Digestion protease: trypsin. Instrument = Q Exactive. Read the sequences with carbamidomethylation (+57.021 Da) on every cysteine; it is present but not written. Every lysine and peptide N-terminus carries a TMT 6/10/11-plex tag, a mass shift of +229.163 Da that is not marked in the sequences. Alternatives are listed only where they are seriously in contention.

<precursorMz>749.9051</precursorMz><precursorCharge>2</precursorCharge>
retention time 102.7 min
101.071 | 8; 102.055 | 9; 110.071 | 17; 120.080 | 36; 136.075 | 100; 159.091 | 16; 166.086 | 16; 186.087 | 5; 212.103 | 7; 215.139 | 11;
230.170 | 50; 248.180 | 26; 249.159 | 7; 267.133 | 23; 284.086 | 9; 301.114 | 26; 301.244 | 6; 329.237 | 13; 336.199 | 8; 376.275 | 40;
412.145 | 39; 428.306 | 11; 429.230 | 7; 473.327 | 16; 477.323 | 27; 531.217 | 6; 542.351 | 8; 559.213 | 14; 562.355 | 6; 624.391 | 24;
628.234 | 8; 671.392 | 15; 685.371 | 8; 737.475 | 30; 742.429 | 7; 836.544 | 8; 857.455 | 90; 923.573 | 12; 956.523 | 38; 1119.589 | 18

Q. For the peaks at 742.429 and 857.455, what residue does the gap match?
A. The step is 115.026; aspartate (D) has residue mass 115.027 and matches it.

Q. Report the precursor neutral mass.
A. Mass (neutral) 1497.796 Da, computed as (m/z − 1.00728) × 2.

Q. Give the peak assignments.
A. 102.06 [Imm-E], 120.08 [Imm-F], 136.08 [Imm-Y], 166.09 [y1], 215.14 [internal-IT], 230.17 [whole tag], 267.13 [y2], 301.24 [a1], 329.24 [b1], 428.31 [b2], 542.35 [b3], 671.39 [b4], 742.43 [b5], 857.46 [b6], 956.52 [b7], 1119.59 [b8]

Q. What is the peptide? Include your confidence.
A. VVNEADVYITF (secure, 99%)

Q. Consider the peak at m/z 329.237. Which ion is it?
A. The m/z 329.237 peak is b1, meaning the first residue (V), charge 1+.

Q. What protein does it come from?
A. Complement component 5 (C5, A0A0F6QMJ3), residues 259 to 269.

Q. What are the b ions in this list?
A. b1, b2, b3, b4, b5, b6, b7 and b8.